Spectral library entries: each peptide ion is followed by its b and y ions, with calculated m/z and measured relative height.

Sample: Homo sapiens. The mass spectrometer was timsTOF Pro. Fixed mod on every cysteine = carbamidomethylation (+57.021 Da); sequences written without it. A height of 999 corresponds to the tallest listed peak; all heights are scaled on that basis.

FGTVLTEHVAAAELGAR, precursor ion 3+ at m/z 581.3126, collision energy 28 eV
303.178 170 y3
306.145 135 b3
405.213 104 b4
416.262 76 y4
497.775 115 y10++
528.280 153 b10++
545.304 305 y5
562.296 130 y11++
599.317 48 b12++
612.820 256 y12++
616.341 171 y6
669.362 708 y13++
687.378 289 y7
718.896 340 y14++
720.380 131 b14++
748.388 44 b7
758.416 999 y8
769.420 209 y15++
797.931 417 y16++
857.484 358 y9
885.446 27 b8
984.515 83 b9
994.543 70 y10
1055.552 43 b10
1123.585 100 y11
1224.633 15 y12
1326.669 79 b13
1337.717 114 y13

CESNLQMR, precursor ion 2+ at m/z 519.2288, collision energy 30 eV
306.159 545 y2
377.113 446 b3
434.218 858 y3
491.155 184 b4
547.302 858 y4
604.240 567 b5
661.345 453 y5
748.377 999 y6
877.420 567 y7

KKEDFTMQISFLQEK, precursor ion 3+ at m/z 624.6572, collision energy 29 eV
386.240 264 b3
404.214 242 y3
440.715 429 b7++
501.267 578 b4
504.745 706 b8++
517.298 315 y4
561.287 620 b9++
562.294 519 y9++
604.803 536 b10++
648.335 361 b5
664.366 306 y5
686.352 497 y11++
749.383 442 b6
751.398 999 y6
864.483 846 y7
872.435 340 y14++
880.423 417 b7
992.541 327 y8
1008.482 434 b8